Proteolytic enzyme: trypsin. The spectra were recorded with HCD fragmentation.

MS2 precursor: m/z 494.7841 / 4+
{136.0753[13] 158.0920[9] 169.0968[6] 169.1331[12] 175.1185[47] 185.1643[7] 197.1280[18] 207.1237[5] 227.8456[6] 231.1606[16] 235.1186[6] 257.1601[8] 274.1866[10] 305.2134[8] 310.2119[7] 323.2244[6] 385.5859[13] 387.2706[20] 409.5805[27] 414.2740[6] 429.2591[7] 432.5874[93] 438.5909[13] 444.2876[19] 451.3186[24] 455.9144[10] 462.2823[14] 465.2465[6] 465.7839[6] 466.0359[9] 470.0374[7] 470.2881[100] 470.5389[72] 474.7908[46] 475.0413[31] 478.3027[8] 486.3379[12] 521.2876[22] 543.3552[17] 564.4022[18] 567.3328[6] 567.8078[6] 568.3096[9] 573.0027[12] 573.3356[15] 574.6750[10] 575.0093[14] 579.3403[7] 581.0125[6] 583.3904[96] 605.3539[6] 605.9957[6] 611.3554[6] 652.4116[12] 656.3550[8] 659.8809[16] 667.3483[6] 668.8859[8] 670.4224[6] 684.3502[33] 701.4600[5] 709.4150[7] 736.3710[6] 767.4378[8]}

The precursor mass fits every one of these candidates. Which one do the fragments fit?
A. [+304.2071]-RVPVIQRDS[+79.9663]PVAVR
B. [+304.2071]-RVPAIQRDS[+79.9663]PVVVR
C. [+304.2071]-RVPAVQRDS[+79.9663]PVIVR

Answer C: [+304.2071]-RVPAVQRDS[+79.9663]PVIVR.

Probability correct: 0.99
Peaks accounted for:
y1-NH3+	158.0920
int. PA	169.0968
int. VP-CO	169.1331
y1+	175.1185
int. VP	197.1280
b1++	231.1606
y2-NH3+	257.1601
y2+	274.1866
intact tag	305.2134
int. PVI	310.2119
y3+	387.2706
b8+++	409.5805
b5++	414.2740
b9+++	465.2465
precursor-H3PO4++++	470.2881
precursor-H3PO4++++ 13C	470.5389
b6++	478.3027
y4+	486.3379
b2-NH3+	543.3552
b12+++	568.3096
y5+	583.3904
b8-NH3++	605.3539
y11-H3PO4++	611.3554
y6-H3PO4+	652.4116
y12-H3PO4++	659.8809
int. PAVQRD	667.3483
y13-H3PO4++	709.4150
y7-H3PO4+	767.4378